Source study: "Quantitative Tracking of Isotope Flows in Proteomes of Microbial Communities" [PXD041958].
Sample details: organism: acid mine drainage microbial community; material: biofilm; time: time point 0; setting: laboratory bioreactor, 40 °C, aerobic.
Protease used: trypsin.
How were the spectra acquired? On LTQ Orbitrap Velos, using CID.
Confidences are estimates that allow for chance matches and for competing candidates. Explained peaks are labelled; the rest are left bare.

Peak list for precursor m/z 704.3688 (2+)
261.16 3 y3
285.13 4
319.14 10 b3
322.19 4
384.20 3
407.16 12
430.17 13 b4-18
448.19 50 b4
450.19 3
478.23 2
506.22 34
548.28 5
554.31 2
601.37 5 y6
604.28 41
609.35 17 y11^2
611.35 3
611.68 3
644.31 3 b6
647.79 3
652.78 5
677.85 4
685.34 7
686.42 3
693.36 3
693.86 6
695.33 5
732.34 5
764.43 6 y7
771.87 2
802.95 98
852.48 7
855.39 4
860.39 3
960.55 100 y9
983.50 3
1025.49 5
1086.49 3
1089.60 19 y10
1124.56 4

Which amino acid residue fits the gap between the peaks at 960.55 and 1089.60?
The step is 129.05; glutamate (E) has residue mass 129.04 and matches it.

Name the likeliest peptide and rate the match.
SCKEPVYNLLGGK
Assignment confidence: very high

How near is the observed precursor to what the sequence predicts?
The theoretical m/z is 704.3687, which gives an error of +0.2 ppm.

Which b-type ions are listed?
b3, b4 and b6.

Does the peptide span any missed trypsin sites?
The enzyme failed to cut after K3, giving a count of 1.

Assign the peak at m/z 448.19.
m/z 448.19 corresponds to b4, i.e. the first 4 residues (SCKE), charge 1+.